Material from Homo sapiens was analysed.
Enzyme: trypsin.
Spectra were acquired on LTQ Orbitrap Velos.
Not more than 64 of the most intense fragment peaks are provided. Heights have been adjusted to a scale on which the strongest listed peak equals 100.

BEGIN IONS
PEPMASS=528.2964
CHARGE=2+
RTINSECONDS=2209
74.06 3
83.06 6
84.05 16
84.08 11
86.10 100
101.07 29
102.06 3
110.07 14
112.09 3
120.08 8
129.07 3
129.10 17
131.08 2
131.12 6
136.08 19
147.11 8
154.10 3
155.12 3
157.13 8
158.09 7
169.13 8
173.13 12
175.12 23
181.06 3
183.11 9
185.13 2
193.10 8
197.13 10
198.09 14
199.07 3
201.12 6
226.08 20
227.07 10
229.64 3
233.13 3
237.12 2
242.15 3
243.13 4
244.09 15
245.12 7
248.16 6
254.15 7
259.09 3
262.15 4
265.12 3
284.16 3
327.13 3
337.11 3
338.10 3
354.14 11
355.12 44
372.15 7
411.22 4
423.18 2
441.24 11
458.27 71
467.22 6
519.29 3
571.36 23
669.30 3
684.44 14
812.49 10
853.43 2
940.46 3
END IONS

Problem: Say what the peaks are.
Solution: 84.05 is immonium Q-17 | 86.10 is immonium L/I | 101.07 is a1 | 112.09 is immonium R-17 | 158.09 is y1-17 | 169.13 is internal-PV-28 | 175.12 is y1 | 197.13 is internal-PV | 226.08 is b2-18 | 227.07 is b2-17 | 229.64 is y4^2+ | 242.15 is internal-QL | 244.09 is b2 | 245.12 is y2-17 | 262.15 is y2 | 284.16 is internal-PVS | 354.14 is b3-18 | 355.12 is b3-17 | 372.15 is b3 | 441.24 is y4-17 | 458.27 is y4 | 467.22 is b4-18 | 519.29 is prec-18^2+ | 571.36 is y5 | 684.44 is y6 | 812.49 is y7

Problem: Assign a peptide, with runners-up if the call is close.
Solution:
#1 QDQLLPVSR - 99%

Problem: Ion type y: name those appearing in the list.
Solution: y1, y2, y4, y5, y6 and y7.

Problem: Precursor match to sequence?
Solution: Using the theoretical m/z of 528.2958, one obtains an error of +1.1 ppm.

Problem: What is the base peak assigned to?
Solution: Identity of m/z 86.10: immonium L/I - the immonium ion of leucine or isoleucine.